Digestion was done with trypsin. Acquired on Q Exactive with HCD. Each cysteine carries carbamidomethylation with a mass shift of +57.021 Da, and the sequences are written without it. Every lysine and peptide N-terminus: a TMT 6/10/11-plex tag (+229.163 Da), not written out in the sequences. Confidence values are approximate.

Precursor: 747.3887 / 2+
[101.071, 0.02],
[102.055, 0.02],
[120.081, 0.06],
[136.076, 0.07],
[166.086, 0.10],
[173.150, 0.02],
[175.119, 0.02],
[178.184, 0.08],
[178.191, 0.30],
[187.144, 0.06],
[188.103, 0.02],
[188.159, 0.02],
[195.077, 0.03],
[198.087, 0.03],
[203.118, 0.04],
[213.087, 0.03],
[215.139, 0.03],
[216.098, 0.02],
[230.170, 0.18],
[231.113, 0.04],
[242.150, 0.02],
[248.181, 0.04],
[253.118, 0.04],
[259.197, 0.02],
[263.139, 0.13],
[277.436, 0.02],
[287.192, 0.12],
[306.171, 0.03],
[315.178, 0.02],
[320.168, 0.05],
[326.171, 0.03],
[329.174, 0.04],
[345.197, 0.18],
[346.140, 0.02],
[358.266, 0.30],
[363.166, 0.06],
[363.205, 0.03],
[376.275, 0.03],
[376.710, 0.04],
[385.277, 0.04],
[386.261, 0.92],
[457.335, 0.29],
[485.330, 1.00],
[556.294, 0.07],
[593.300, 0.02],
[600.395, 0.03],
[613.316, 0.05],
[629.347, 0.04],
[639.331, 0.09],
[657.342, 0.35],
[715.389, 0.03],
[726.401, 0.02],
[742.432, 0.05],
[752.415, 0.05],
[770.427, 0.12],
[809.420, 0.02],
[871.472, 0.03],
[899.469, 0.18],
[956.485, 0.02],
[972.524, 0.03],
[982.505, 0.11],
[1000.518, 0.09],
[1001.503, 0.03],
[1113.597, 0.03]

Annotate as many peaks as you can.
ion	m/z
y1 +F	166.086
y2 +S	253.118
b1 +D	345.197
b3 +PN	556.294
b4 +T	657.342
b5 +I	770.427
b6 +E	899.469
b7 +T	1000.518
b8 +L	1113.597
y3-H2O	363.166
b4-H2O	639.331
b5-H2O	752.415
b7-H2O	982.505
a4	629.347
a5	742.432
a6	871.472
a7	972.524
immonium Q	101.071
immonium E	102.055
immonium F	120.081
intact tag	230.170

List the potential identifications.
DPNTIETLQSF
Estimated probability: 99%
Close rivals: none close

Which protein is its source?
Presequence protease, mitochondrial (PITRM1, Q5JRX3), residues 925 to 935.